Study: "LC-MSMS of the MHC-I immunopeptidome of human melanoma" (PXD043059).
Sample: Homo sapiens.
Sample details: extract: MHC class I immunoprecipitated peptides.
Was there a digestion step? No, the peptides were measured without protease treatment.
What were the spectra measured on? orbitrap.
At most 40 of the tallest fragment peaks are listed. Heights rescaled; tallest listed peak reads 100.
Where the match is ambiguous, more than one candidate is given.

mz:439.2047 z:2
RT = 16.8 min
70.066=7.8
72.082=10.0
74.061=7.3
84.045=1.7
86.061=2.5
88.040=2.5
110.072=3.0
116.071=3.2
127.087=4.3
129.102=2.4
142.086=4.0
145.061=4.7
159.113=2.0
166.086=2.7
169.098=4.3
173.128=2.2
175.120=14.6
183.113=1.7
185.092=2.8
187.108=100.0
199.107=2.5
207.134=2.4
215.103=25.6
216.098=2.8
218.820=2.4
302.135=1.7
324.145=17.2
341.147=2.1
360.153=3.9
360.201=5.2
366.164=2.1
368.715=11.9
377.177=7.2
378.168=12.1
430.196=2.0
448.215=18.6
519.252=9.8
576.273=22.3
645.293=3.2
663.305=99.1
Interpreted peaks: 187.11 is a2, 663.31 is y7, 215.10 is b2, 576.27 is y6, 448.22 is y4, 175.12 is y1, 72.08 is Imm-V, 519.25 is y5, 377.18 is y3, 145.06 is internal SG, 360.15 is y3-NH3, 645.29 is y7-H2O, 216.10 is y4-NH3++, 88.04 is a1, 341.15 is b4-H2O, 430.20 is b5, 302.14 is b3
Plausible peptides: {"DVSGAASDR": 0.99}
Modified residues: none; Chemical formula: C33H56N12O16; Share of listed intensity explained: 75%; Protein: Coatomer subunit beta (COPB1, P53618); Protein positions: 806-814